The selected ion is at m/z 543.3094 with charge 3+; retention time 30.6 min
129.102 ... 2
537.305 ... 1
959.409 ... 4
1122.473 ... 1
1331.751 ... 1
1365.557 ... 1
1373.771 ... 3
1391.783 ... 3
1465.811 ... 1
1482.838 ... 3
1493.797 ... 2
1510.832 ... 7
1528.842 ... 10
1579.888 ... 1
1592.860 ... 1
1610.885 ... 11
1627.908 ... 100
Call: [Acetyl]-SRQVVRSSKFRHV
Confidence: weak
Observed mass: 1626.906 Da
Peak labels:
129.102 ... 2 <?>
537.305 ... 1 <p-H2O 3+>
959.409 ... 4 <?>
1122.473 ... 1 <?>
1331.751 ... 1 <?>
1365.557 ... 1 <?>
1373.771 ... 3 <b11>
1391.783 ... 3 <?>
1465.811 ... 1 <?>
1482.838 ... 3 <a12>
1493.797 ... 2 <b12-NH3>
1510.832 ... 7 <b12>
1528.842 ... 10 <?>
1579.888 ... 1 <?>
1592.860 ... 1 <?>
1610.885 ... 11 <?>
1627.908 ... 100 <p>

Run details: Species listed for the study: Homo sapiens and Human immunodeficiency virus 1. Recorded for this sample: strain: CD4.221-C*12:02; material: B lymphoblastoid cells; treatment: HIV-1 NL4-3 infection; genotype: virus wild type; time: 3 days post infection; extract: HLA class I peptides (W6/32 immunoprecipitation); fraction: odd fraction pool. The samples were not digested with a protease. Analysis was carried out on Q Exactive HF.